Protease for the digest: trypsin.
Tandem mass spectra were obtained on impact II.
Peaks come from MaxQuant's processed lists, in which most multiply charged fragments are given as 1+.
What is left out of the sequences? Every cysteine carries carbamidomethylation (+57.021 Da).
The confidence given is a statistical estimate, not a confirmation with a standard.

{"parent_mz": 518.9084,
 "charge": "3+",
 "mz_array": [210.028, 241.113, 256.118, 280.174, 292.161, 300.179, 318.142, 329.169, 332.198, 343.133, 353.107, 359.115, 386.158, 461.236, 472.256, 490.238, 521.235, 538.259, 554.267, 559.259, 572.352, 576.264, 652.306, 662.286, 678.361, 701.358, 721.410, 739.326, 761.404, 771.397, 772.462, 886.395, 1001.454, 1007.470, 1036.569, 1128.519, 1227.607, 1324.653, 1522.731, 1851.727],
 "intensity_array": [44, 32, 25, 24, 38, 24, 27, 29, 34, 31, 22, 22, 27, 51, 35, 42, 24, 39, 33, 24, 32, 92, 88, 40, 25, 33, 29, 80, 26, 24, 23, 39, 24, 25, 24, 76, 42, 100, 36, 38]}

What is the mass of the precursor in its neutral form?
The calculation (m/z − 1.00728) × 3 returns 1553.703 Da.

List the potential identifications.
* DDPVKNFYDENAK: 99%

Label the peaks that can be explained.
461.236 = y4; 576.264 = y5; 739.326 = y6; 886.395 = y7; 1128.519 = y9; 1227.607 = y10; 1324.653 = y11; 538.259 = b5-NH3

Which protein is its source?
Large ribosomal subunit protein uL16m (MRPL16, P38064), residues 197 to 209.

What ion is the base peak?
The ion observed at m/z 1324.653 is y11. It represents the last 11 residues (PVKNFYDENAK), charge 1+.

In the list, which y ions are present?
y4, y5, y6, y7, y9, y10 and y11.